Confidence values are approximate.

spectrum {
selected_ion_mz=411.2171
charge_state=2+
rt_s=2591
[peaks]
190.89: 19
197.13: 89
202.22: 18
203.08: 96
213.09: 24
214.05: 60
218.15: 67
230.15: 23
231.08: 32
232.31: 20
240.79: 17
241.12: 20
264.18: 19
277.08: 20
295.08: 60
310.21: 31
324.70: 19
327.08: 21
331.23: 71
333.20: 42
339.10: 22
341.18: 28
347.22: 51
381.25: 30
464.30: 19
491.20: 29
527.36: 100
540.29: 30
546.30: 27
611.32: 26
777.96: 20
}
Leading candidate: M[Oxidation]M[Oxidation]PVIAK
Confidence: very strong
Molecular formula: C35H64N8O10S2
Theoretical neutral mass: 820.4187 Da
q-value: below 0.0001
Protein's organism: Chlorobaculum tepidum
Residues the ladder does not order: P3-V4, A6-K7
Peak identities:
218.15 → y2
331.23 → y3
527.36 → y5
264.18 → y5++
295.08 → b2
491.20 → b4
231.08 → b2-CH4SO
540.29 → b5-CH4SO
611.32 → b6-CH4SO
310.21 → int(PVI)
381.25 → int(PVIA)

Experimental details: The sample was obtained from Chlorobaculum tepidum TLS. The sample: material: whole cell lysate; time: 20 hours post incubation. The digest was prepared with trypsin. Spectra were acquired by HCD fragmentation.